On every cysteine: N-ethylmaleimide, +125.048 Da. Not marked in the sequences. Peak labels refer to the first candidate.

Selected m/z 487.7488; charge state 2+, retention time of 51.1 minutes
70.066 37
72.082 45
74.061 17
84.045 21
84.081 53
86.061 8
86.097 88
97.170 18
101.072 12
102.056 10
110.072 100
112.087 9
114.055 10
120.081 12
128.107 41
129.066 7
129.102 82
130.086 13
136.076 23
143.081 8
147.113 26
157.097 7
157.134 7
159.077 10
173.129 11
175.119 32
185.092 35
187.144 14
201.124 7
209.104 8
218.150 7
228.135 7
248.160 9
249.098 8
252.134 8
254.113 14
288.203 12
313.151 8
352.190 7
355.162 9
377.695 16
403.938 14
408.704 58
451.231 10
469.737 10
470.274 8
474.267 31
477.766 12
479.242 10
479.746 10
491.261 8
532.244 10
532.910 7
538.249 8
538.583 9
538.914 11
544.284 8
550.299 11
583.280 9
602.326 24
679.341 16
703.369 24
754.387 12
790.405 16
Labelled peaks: immonium T = 74.06, immonium E-H2O = 84.05, a1 = 86.06, immonium L/I = 86.10, immonium Q = 101.07, immonium E = 102.06, immonium R-NH3 = 112.09, b1 = 114.06, a2 = 157.10, y1 = 175.12, b2 = 185.09, b3-H2O = 254.11, y2 = 288.20, y6++ = 352.19, b4-H2O = 355.16, y4 = 474.27, y5 = 602.33, y6 = 703.37, y7 = 790.41
Potential peptides: {"[Acetyl]-AASTQGEIR": 0.99}
Modifications: acetylation on the N-terminus
Chemical formula: C39H67N13O16
Calculated mass: 973.4829 Da
Backbone bonds with an ion: 7 of 8
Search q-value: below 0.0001
Neutral mass: 973.483 Da
Order taken from the database: G6-E7

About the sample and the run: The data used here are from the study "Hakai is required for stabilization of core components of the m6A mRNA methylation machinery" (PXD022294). Sample species: Drosophila melanogaster. The sample: strain: S2R+; material: cells; genotype: control knockdown (lacZ dsRNA). Protein cleavage by trypsin. Fragmentation by HCD; spectra measured on Q Exactive Plus.